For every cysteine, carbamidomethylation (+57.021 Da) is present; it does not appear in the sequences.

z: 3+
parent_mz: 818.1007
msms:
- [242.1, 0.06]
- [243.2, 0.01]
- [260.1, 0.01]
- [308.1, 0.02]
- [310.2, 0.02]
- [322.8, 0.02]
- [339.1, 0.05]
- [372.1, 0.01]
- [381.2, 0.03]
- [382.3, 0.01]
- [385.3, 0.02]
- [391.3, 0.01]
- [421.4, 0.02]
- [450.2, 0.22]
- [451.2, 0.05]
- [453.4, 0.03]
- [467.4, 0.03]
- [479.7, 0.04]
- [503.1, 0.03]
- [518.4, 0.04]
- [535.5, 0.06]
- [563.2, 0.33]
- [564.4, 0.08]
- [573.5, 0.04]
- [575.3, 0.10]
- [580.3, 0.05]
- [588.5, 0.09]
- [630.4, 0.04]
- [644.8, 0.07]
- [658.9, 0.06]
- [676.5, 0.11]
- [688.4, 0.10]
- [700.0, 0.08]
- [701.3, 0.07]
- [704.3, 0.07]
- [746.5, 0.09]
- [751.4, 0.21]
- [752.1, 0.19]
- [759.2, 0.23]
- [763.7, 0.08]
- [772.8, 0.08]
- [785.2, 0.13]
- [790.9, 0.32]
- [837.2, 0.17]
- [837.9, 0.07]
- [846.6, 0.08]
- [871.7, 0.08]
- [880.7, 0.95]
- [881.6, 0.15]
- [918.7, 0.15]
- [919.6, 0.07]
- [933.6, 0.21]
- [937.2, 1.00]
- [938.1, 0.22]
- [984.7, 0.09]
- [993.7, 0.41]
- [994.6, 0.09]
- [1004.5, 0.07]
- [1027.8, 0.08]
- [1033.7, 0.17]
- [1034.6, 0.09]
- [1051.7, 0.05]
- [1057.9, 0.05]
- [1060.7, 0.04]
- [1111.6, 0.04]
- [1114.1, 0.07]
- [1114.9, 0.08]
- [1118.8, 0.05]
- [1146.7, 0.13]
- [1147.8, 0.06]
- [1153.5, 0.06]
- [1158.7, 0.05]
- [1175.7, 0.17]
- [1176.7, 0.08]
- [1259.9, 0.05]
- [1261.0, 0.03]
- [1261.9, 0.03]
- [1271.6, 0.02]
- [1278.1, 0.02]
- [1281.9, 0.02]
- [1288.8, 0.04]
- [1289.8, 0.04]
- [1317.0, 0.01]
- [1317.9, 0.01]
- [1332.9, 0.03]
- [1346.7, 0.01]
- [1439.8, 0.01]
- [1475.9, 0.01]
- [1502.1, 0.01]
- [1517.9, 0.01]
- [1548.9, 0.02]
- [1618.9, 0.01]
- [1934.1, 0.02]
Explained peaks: 339.1 b3+, 381.2 y3+, 450.2 b4-NH3+, 451.2 b4-NH3+ M+1, 518.4 y4+, 563.2 b5-NH3+, 564.4 b5-NH3+ M+1, 575.3 y5+, 580.3 b5+, 588.5 y12++, 630.4 b12-H2O++, 644.8 y13++, 658.9 b13-H2O++, 676.5 b6-NH3+, 688.4 y6+, 701.3 y14++, 751.4 b15-H2O++, 759.2 y15++ or y7+, 837.2 y17++, 846.6 y8+, 871.7 y18-H2O++, 880.7 y18++, 918.7 b9-H2O+, 933.6 y9+, 937.2 y19++, 984.7 y20-H2O++, 993.7 y20++, 1004.5 y10+, 1033.7 b10-H2O+, 1034.6 b10-H2O+ M+1, 1051.7 b10+, 1057.9 y21++, 1114.1 y22++, 1146.7 b11-H2O+, 1147.8 b11-H2O+ M+1, 1175.7 y12+, 1176.7 y12+ M+1, 1259.9 b12-H2O+, 1261.0 b12-H2O+ M+1, 1288.8 y13+, 1289.8 y13+ M+1
Likeliest peptide: QPLQLLSGVDILGNASSALGHM(+15.99)SK
How sure: 99%
Mods: oxidation on M22
Elemental formula: C105H178N30O35S
Monoisotopic mass: 2451.2792 Da
Precursor mass error: +0.5 ppm
Bonds covered: 16 of 23

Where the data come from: The sample derives from Populus tremula x Populus alba. The sample: strain: INRA 717-1B4; material: leaf; extract: chitin bead affinity pull-down, SDS-PAGE gel slice in-gel tryptic digest. Protease: trypsin. Instrument: LTQ Orbitrap Velos. Expect fragment mass errors of up to 0.5 m/z.